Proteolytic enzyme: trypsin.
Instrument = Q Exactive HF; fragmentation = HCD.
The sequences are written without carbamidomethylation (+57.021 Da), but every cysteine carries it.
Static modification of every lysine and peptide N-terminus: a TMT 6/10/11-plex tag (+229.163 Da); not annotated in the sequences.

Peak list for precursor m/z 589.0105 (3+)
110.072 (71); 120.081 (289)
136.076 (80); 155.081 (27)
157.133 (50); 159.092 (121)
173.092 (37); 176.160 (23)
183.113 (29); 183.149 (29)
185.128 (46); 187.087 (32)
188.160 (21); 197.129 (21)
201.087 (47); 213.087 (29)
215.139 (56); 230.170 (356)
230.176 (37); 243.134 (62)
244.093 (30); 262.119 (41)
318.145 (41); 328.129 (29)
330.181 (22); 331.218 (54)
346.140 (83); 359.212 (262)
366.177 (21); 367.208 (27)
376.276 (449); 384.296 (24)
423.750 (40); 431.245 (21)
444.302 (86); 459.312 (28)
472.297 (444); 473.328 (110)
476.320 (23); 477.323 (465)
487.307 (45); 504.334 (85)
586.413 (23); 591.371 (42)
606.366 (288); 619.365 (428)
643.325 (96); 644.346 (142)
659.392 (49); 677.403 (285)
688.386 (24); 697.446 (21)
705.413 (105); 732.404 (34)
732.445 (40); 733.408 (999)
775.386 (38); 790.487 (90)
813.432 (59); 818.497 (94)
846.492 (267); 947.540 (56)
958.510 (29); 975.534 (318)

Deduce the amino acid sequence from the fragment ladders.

The 3+ precursor at m/z 589.0105 corresponds to a neutral mass of 1764.010 Da.

y series, read from the C-terminus, starting from water plus a proton (19.018):
y1 376.276: +357.258 = K(+229.16)
y2 477.323: +101.047 = T
y3 606.366: +129.043 = E
y4 677.403: +71.037 = A
y5 790.487: +113.084 = L/I
Delta mass, final y ion to intact peptide (MH+): 974.53 = a gap, not read here

For the b series, read from the N-terminus and start from a proton (1.007):
b1 359.212: +358.205 = E with the terminal +229.16
b2 472.297: +113.085 = L/I
b3 619.365: +147.068 = F
b4 733.408: +114.043 = N
b5 846.492: +113.084 = L/I
b6 975.534: +129.042 = E

This spectrum was matched to EIFNLELAETK, which has a computed mass of 1764.007 Da. The steps do not tell L from I, so the letters chosen there are not shown by the ladders.

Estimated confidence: 0.99
Assignments: b4 733.408, y2 477.323, y1 376.276, b2 472.297, b3 619.365, intact tag 230.170, b6 975.534, imm(F) 120.081, y3 606.366, y4 677.403, b5 846.492, b1 359.212, a4 705.413, a5 818.497, y5 790.487, a2 444.302, int. LE 243.134, int. LE-CO 215.139, a6 947.540, a1 331.218, int. LA-CO 157.133, y4-H2O 659.392, int. AE 201.087, int. LA 185.128, a3 591.371, int. FN 262.119, int. AE-CO 173.092, b6-NH3 958.510, y2-H2O 459.312